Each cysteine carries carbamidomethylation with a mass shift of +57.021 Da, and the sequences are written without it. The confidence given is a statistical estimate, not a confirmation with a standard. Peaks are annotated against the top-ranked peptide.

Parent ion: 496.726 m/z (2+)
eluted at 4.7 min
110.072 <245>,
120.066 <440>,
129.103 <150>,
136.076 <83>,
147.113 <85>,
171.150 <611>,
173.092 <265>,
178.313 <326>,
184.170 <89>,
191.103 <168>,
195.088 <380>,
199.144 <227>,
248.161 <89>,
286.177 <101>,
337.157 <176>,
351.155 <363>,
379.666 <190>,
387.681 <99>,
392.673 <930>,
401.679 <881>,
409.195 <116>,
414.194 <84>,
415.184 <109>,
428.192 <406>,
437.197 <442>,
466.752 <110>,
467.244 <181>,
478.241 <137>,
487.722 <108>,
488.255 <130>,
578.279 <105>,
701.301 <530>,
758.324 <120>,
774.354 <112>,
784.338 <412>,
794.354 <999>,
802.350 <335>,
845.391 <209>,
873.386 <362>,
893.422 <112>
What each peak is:
- 120.066: y1
- 191.103: y2
- 428.192: y7++
- 409.195: b3
- 701.301: b5
- 351.155: b5++
- 802.350: b6
- 401.679: b6++
- 873.386: b7
- 437.197: b7++
- 173.092: y2-H2O
- 784.338: b6-H2O
- 392.673: b6-H2O++
- 774.354: a6
- 845.391: a7
- 487.722: parent-H2O++
- 110.072: imm H
- 136.076: imm Y
Rank 1: HRDYETAT
ID confidence: confident
Elemental formula: C41H61N13O16
Theoretical neutral mass: 991.4359 Da
Share of listed intensity explained: 58%
Bond coverage: 5 of 7
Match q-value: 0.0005
From protein: Alpha-actinin-4 (ACTN4, O43707)
Species: Homo sapiens
Observed mass: 991.437 Da
Order taken from the database: R2-D3, Y4-E5

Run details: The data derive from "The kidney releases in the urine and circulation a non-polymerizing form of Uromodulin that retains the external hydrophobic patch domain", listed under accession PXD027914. Taxon: Homo sapiens. Conditions of this sample: method: Orbitrap Fusion Lumos, trypsin digest, EThcD. The protease used was trypsin. Fragmentation = HCD.